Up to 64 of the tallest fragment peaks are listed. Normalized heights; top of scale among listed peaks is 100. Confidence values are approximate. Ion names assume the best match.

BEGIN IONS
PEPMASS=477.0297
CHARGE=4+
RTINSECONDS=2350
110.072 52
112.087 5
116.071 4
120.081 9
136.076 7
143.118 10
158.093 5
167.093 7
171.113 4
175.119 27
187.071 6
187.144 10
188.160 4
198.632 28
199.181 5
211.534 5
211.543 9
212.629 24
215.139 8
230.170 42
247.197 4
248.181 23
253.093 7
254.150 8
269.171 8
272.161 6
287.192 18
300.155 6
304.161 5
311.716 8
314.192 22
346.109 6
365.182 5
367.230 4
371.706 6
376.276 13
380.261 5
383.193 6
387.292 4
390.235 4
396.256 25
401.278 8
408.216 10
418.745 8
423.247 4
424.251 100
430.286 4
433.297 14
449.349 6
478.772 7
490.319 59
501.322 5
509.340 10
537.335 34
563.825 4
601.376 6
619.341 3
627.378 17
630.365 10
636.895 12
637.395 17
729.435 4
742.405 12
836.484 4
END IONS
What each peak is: y1 +K(+229.16) = 376.28, y2 +G = 433.30, y3 +G = 490.32, y4 +H = 627.38, y4^2+ = 314.19, y5 +D = 742.41, y5^2+ = 371.71, y7^2+ +TL = 478.77, y9^2+ +GI = 563.83, b1 +(+229.16)-G = 287.19, b2 +H = 424.25, b2^2+ = 212.63, b3 +L = 537.34, b3^2+ = 269.17, b5^2+ +IE = 390.24, b6 +G = 836.48, b6^2+ = 418.75, y10-H2O^2+ = 619.34, a2 = 396.26, a3 = 509.34, internal GI-CO = 143.12, internal GI = 171.11, internal EG = 187.07, internal IT-CO = 187.14, internal IT = 215.14, internal DH = 253.09, internal GIT-H2O = 254.15, internal GIT = 272.16, internal IEG = 300.16, immonium H = 110.07, cleaved tag = 230.17
Suggested sequence: (+229.16)-GHLIEGITLDHGGK(+229.16) - 99%
Intensity explained: 67%
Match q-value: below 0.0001
Observed mass: 1904.090 Da
Residues whose order the peaks leave open: I4-E5, T8-L9

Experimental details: Organism(s): Synechococcus elongatus PCC 7942 = FACHB-805. The sample: strain: PCC 7942. The protease used was trypsin. Acquired on Q Exactive HF.